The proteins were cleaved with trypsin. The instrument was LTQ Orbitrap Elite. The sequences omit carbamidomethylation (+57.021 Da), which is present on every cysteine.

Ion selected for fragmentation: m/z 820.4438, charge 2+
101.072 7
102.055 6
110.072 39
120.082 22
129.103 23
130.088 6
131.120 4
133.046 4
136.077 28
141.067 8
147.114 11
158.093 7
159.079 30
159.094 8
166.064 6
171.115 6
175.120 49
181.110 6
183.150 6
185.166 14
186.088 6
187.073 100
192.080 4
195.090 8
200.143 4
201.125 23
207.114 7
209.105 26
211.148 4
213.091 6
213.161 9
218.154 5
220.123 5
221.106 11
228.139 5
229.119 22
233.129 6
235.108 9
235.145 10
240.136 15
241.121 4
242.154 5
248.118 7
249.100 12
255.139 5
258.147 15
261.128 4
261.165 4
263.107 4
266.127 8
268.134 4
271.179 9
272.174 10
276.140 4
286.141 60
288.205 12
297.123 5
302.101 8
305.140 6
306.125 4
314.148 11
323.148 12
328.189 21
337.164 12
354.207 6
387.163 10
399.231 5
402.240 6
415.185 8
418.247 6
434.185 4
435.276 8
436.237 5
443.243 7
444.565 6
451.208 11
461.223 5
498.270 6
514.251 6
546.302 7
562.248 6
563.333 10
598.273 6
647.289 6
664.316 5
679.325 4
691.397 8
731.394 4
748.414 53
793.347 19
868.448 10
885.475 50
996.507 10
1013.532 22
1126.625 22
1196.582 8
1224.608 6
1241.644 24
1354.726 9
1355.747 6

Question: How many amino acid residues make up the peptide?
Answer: It has 14 residues.

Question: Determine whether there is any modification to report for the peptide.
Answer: No, none to report.

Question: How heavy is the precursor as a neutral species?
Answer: M = (m/z − 1.00728) × 2 = 1638.873 Da.

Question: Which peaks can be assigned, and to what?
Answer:
- y1 +R, 175.120
- y2 +L, 288.205
- y3 +F, 435.276
- y4 +Q, 563.333
- y5 +Q, 691.397
- y6 +G, 748.414
- y7 +H, 885.475
- y7^2+, 443.243
- y8 +Q, 1013.532
- y9 +L, 1126.625
- y10 +D, 1241.644
- y11 +L, 1354.726
- b2 +GE, 187.073
- b3 +V, 286.141
- b4 +L, 399.231
- b5 +D, 514.251
- y1-NH3, 158.093
- y2-NH3, 271.179
- y3-NH3, 418.247
- y4-NH3, 546.302
- y6-NH3, 731.394
- y7-NH3, 868.448
- y8-NH3, 996.507
- y10-NH3, 1224.608
- b3-H2O, 268.134
- a2, 159.079
- a3, 258.147
- VL-CO internal, 185.166
- GQ internal, 186.088
- HG internal, 195.090
- EV-CO internal, 201.125
- VL internal, 213.161
- EV internal, 229.119
- QH internal, 266.127
- GQQ internal, 314.148
- QHG internal, 323.148
- VLD internal, 328.189
- QHGQ internal, 451.208
- Imm-Q, 101.072
- Imm-E, 102.055
- Imm-H, 110.072
- Imm-F, 120.082

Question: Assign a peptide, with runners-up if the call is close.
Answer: {"GEVLDLQHGQQFLR": 0.99}

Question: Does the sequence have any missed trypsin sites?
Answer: Zero.

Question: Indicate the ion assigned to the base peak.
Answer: That's b2 at m/z 187.073, in other words the first 2 residues (GE), charge 1+.

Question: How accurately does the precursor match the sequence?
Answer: Referenced to the computed m/z of 820.4312, the error is +15.4 ppm.